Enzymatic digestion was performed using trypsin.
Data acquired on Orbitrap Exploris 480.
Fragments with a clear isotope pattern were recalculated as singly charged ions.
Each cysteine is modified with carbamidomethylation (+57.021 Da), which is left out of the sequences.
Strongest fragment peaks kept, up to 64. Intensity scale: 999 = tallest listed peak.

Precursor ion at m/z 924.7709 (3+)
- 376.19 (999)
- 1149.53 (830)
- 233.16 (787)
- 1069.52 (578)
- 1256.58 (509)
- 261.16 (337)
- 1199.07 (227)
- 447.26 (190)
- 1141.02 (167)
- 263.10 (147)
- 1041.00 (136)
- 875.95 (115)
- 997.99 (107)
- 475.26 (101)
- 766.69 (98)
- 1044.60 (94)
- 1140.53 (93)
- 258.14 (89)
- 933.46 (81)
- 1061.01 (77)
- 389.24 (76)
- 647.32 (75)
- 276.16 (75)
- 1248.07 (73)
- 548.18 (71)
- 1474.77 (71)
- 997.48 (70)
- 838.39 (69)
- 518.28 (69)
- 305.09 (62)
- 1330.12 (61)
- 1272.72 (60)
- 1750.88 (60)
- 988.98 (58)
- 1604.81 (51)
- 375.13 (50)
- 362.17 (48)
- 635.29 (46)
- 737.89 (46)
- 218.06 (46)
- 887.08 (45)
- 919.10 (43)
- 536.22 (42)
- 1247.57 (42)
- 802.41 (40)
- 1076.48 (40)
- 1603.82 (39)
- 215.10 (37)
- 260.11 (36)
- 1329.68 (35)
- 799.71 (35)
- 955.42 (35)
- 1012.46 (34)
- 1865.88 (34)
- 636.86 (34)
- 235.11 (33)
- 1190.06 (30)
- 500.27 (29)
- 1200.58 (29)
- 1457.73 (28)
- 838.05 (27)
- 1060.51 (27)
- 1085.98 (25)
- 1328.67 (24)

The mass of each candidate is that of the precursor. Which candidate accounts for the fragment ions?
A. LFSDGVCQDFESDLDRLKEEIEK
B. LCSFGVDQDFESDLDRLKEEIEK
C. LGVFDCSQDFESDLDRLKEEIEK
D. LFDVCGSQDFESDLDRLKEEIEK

The answer is D. b and y ions matched to peaks: 19 for A, 17 for B, 18 for C and 25 for D.

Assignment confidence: 99%
Ion assignments:
ion	m/z
b(3)	376.19
y(19) 2+	1149.53
a(2)	233.16
y(18) 2+	1069.52
y(21) 2+	1256.58
b(2)	261.16
y(20) 2+	1199.07
a(4)	447.26
y(19)-NH3 2+	1141.02
int. FD	263.10
y(17) 2+	1041.00
y(14) 2+	875.95
y(16) 2+ isotope	997.99
b(4)	475.26
y(8)	1044.60
y(19)-H2O 2+	1140.53
y(2)-H2O	258.14
y(15) 2+	933.46
y(18)-NH3 2+	1061.01
y(3)	389.24
y(5)	647.32
y(2)	276.16
y(21)-NH3 2+	1248.07
y(12)	1474.77
y(16) 2+	997.48
y(21) 3+ isotope	838.39
y(4)	518.28
int. CGS	305.09
y(22) 2+	1330.12
y(10)	1272.72
y(14)	1750.88
y(16)-NH3 2+	988.98
int. DVC	375.13
int. FDV	362.17
b(5)	635.29
y(12) 2+	737.89
int. CG	218.06
y(22) 3+	887.08
p-NH3 3+	919.10
y(21)-H2O 2+	1247.57
y(13) 2+	802.41
y(13)	1603.82
int. DV	215.10
int. VC	260.11
y(20) 3+	799.71
y(10) 2+	636.86
int. FD-CO	235.11
y(20)-H2O 2+	1190.06
y(4)-H2O	500.27
y(21) 3+	838.05
y(18)-H2O 2+	1060.51